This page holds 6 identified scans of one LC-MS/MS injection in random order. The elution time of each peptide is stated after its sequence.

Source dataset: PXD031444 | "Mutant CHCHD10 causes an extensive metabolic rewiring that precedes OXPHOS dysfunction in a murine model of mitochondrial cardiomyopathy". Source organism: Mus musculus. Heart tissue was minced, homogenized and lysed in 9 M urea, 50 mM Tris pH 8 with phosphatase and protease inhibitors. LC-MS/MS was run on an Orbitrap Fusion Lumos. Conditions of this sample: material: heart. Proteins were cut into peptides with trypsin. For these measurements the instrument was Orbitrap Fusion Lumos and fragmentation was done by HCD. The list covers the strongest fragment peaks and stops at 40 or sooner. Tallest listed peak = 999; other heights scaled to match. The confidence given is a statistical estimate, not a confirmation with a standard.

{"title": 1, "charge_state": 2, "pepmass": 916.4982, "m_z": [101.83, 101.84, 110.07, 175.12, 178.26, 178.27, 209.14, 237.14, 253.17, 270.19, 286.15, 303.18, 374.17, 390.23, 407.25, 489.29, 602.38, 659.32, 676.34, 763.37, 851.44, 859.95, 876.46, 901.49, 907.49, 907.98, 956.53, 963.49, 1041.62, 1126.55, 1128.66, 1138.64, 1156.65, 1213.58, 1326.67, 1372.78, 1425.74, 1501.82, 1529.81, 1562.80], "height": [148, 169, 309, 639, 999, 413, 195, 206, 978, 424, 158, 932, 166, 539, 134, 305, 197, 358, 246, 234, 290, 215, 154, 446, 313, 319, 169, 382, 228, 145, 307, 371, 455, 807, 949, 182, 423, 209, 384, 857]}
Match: IRHVISYSLSPFEQR
Probability correct: 0.99
Fragment assignments:
b(2)-17 253.17
y(11) 1326.67
y(2) 303.18
y(13) 1562.80
y(10) 1213.58
y(1) 175.12
b(3)-17 390.23
b(10) 1156.65
b(2) 270.19
y(12) 1425.74
b(13) 1529.81
y(8) 963.49
b(10)-18 1138.64
y(5)-17 659.32
p-17^2+ 907.98
p-18^2+ 907.49
imm(H) 110.07
a(10) 1128.66
b(4)-17 489.29
y(14)-17^2+ 851.44
y(5) 676.34
y(6) 763.37
y(14)^2+ 859.95
a(13) 1501.82
HV internal 237.14
b(5)-17 602.38
HV-28 internal 209.14
b(8) 956.53
PFE internal 374.17
y(2)-17 286.15
y(7) 876.46
y(9) 1126.55
b(3) 407.25
Recorded at 44.7 min

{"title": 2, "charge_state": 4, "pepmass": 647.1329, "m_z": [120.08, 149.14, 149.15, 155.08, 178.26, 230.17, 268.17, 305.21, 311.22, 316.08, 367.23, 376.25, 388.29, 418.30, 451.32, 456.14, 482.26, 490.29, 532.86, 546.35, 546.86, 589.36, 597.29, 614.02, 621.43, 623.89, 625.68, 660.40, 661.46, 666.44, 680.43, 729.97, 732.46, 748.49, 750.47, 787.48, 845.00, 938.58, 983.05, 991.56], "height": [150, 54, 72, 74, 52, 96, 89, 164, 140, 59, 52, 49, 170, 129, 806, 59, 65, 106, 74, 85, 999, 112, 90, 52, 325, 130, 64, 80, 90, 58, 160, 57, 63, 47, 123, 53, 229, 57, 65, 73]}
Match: [TMTpro]-ANVAK[TMTpro]PGLVDDFEK[Acetyl]K[TMTpro]
Probability correct: 0.90
Fragment assignments:
b(5)^2+ 546.86
y(1) 451.32
y(2) 621.43
b(11)^2+ 845.00
whole tag 305.21
b(8)^2+ 680.43
imm(F) 120.08
y(2)^2+ 311.22
b(7)^2+ 623.89
y(3) 750.47
b(3) 589.36
b(2) 490.29
PGLVDD internal 597.29
PGL internal 268.17
b(4) 660.40
PG internal 155.08
b(13)^2+ 983.05
PGLVD internal 482.26
y(3)-18 732.46
b(9)^2+ 729.97
b(10)^2+ 787.48
PGLV internal 367.23
b(1) 376.25
Recorded at 64.1 min

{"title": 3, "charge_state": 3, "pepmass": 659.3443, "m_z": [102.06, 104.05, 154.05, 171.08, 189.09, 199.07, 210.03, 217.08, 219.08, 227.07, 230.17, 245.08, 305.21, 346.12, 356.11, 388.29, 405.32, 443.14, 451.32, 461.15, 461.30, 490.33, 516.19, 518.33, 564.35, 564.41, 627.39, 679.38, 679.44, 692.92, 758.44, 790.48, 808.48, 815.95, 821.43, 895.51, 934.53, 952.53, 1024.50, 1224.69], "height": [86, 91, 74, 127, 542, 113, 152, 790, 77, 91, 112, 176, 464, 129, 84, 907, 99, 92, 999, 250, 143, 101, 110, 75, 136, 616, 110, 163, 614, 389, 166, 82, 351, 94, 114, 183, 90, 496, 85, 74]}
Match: SEEDMK[TMTpro]GSEDLK[TMTpro]
Probability correct: 0.99
Fragment assignments:
y(1) 451.32
b(2) 217.08
y(2) 564.41
y(3) 679.44
a(2) 189.09
y(6) 952.53
whole tag 305.21
y(7)^2+ 692.92
b(4) 461.15
y(5) 895.51
ED internal 245.08
y(8)^2+ 758.44
DMK[TMTpro] internal 679.38
MK[TMTpro] internal 564.35
b(3) 346.12
b(2)-18 199.07
K[TMTpro]G internal 490.33
y(9)^2+ 815.95
b(4)-18 443.14
ED-18 internal 227.07
imm(M) 104.05
imm(E) 102.06
b(6) 1024.50
Recorded at 29.2 min

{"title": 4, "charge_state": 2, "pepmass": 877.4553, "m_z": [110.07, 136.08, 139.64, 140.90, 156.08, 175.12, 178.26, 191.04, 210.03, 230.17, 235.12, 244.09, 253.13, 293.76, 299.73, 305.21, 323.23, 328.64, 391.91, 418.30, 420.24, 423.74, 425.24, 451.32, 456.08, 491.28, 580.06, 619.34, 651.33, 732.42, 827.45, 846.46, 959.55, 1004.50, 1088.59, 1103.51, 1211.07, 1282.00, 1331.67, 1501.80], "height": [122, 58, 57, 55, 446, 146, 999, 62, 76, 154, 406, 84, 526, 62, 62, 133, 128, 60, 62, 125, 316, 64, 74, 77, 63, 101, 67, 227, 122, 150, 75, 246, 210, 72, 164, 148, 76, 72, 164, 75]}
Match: [TMTpro]-N[Deamidated]AQLNIEQDVAPH
Probability correct: 0.99
Fragment assignments:
y(2) 253.13
y(1) 156.08
y(2)-18 235.12
b(1) 420.24
b(5) 846.46
b(3) 619.34
b(6) 959.55
b(9) 1331.67
b(7) 1088.59
b(4) 732.42
whole tag 305.21
imm(H) 110.07
b(2) 491.28
QD internal 244.09
Recorded at 51.2 min

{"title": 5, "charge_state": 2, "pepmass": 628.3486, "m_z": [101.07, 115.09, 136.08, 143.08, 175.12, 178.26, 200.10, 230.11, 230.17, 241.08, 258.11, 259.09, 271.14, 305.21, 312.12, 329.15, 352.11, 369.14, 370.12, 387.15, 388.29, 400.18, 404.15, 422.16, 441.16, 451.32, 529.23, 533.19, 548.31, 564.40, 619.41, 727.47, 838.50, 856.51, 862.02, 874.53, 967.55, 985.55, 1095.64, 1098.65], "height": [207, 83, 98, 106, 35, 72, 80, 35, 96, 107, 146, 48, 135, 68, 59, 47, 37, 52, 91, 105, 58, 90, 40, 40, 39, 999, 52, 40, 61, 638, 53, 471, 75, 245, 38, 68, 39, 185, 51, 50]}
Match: AAQEEYIK[TMTpro]
Probability correct: 0.99
Fragment assignments:
y(1) 451.32
y(2) 564.40
y(3) 727.47
y(4) 856.51
imm(Q) 101.07
y(5) 985.55
QE internal 258.11
b(3) 271.14
EE-18 internal 241.08
b(2) 143.08
QEE internal 387.15
imm(Y) 136.08
b(4) 400.18
a(2) 115.09
AQ internal 200.10
y(4)-18 838.50
whole tag 305.21
y(6)-18^2+ 548.31
b(5) 529.23
QEE-18 internal 369.14
EE internal 259.09
AQE internal 329.15
EEY internal 422.16
EEY-18 internal 404.15
QE-28 internal 230.11
Recorded at 24.8 min

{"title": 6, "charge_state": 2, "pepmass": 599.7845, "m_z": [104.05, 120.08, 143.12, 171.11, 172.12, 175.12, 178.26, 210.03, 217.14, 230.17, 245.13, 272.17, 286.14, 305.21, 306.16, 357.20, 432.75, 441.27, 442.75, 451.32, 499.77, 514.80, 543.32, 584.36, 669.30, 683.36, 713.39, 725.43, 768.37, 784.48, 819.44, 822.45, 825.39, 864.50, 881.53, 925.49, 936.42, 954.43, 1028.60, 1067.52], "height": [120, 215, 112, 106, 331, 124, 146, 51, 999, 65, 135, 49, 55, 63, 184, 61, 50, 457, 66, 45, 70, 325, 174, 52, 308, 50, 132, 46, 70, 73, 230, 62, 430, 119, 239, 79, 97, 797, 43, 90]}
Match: MIEGVAYEMR
Probability correct: 0.99
Fragment assignments:
a(2) 217.14
y(8) 954.43
y(7) 825.39
y(5) 669.30
y(2) 306.16
b(2) 245.13
y(1) 175.12
imm(M) 104.05
VA-28 internal 143.12
VA internal 171.11
y(8)-18 936.42
y(9) 1067.52
y(6) 768.37
EGV internal 286.14
Recorded at 38.7 min